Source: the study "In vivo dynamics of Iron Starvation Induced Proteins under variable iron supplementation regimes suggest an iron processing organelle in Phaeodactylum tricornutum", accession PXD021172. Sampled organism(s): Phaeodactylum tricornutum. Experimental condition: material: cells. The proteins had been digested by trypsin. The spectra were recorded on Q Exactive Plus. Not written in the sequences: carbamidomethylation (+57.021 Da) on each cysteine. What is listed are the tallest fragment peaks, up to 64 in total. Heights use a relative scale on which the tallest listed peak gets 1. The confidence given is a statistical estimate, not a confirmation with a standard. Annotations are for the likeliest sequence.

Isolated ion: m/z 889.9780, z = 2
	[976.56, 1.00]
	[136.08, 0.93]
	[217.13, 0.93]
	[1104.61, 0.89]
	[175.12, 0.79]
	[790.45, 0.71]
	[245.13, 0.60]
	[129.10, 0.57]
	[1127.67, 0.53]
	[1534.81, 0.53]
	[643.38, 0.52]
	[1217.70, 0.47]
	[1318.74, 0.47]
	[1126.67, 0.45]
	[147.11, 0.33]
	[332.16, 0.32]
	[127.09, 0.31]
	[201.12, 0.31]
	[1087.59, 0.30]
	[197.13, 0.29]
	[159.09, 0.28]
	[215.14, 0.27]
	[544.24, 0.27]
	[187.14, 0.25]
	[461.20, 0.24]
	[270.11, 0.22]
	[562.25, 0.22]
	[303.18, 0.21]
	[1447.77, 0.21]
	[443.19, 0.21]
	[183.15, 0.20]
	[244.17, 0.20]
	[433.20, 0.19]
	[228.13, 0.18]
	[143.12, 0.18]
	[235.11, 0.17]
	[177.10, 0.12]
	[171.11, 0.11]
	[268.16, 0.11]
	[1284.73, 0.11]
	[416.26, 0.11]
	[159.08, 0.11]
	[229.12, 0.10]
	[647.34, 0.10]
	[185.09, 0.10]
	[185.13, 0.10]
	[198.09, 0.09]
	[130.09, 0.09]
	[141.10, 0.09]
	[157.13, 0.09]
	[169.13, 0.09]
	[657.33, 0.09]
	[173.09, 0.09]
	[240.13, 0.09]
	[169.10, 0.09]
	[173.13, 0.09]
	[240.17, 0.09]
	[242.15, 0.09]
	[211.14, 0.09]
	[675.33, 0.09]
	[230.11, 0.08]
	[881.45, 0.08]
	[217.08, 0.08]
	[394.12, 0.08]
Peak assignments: 175.12 y(1) | 303.18 y(2) | 416.26 y(3) | 643.38 y(6) | 790.45 y(7) | 976.56 y(9) | 1104.61 y(10) | 1217.70 y(11) | 1318.74 y(12) | 1447.77 y(13) | 1534.81 y(14) | 245.13 b(2) | 332.16 b(3) | 461.20 b(4) | 562.25 b(5) | 675.33 b(6) | 1087.59 y(10)-NH3 | 443.19 b(4)-H2O | 544.24 b(5)-H2O | 657.33 b(6)-H2O | 217.13 a(2) | 433.20 a(4) | 881.45 precursor-NH3 2+ | 143.12 internal-GL-CO | 171.11 internal-GL | 187.14 internal-TL-CO | 197.13 internal-TL-H2O | 215.14 internal-TL | 217.08 internal-SE | 228.13 internal-GGL | 235.11 internal-FS | 242.15 internal-LQ
Proposed sequence: PFSETLQSVFGGLIQR
Estimated probability: 0.99
Formula: C81H127N21O24 | Calculated monoisotopic mass: 1777.9363 Da | Share of listed intensity explained: 64% | Bonds covered: 11 of 15 | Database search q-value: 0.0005 | Protein's organism: Phaeodactylum tricornutum | Observed mass: 1777.941 Da